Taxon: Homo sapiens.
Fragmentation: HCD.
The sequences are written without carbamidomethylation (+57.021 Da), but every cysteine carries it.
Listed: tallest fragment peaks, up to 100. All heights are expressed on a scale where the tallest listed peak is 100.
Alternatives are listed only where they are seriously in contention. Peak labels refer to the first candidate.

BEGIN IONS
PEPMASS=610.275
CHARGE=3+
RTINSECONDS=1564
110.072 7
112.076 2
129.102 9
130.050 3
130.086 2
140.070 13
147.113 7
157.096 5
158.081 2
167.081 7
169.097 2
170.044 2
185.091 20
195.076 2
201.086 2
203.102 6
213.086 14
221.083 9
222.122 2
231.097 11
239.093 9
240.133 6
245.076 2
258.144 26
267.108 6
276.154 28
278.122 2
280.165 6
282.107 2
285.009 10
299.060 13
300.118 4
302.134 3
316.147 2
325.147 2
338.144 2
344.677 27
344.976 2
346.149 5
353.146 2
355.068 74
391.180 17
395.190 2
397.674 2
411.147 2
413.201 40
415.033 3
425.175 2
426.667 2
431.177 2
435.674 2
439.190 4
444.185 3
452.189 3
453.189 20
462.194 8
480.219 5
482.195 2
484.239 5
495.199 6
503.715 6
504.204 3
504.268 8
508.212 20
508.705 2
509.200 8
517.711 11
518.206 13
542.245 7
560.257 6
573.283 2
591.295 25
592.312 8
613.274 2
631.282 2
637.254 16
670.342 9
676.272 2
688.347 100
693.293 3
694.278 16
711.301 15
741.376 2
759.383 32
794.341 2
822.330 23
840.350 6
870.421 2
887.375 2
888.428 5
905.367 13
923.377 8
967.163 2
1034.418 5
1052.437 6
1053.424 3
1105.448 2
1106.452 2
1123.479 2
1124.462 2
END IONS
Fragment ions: 147.113 is y1, 276.154 is y2, 391.180 is y3, 504.268 is y4, 591.295 is y5, 688.347 is y6, 344.677 is y6++, 759.383 is y7, 888.428 is y8, 231.097 is b2, 840.350 is b8, 129.102 is y1-H2O, 130.086 is y1-NH3, 258.144 is y2-H2O, 573.283 is y5-H2O, 670.342 is y6-H2O, 741.376 is y7-H2O, 870.421 is y8-H2O, 213.086 is b2-H2O, 300.118 is b3-H2O, 508.212 is b5-H2O, 637.254 is b6-H2O, 694.278 is b7-H2O, 822.330 is b8-H2O, 923.377 is b9-H2O, 462.194 is b9-H2O++, 711.301 is b14-NH3++, 203.102 is a2, 157.096 is internal-PS-CO, 167.081 is internal-PS-H2O, 169.097 is internal-AP, 185.091 is internal-PS, 201.086 is internal-EA, 245.076 is internal-DE, 267.108 is internal-HE, 302.134 is internal-TEA, 316.147 is internal-SID, 338.144 is internal-AHE, 413.201 is internal-PSID, 425.175 is internal-SAHE, 452.189 is internal-HEGQ, 542.245 is internal-PSIDE, 110.072 is imm. H
Assignment: ETSAHEGQTEAPSIDEK (very strong, 99%)
Chemical formula: C74H117N21O33 | Calculated monoisotopic mass: 1827.8123 Da | Explained intensity: 63% | From protein: Ubiquitin carboxyl-terminal hydrolase isozyme L3 (UCHL3, P15374) | Order taken from the database: E1-T2, S3-Q8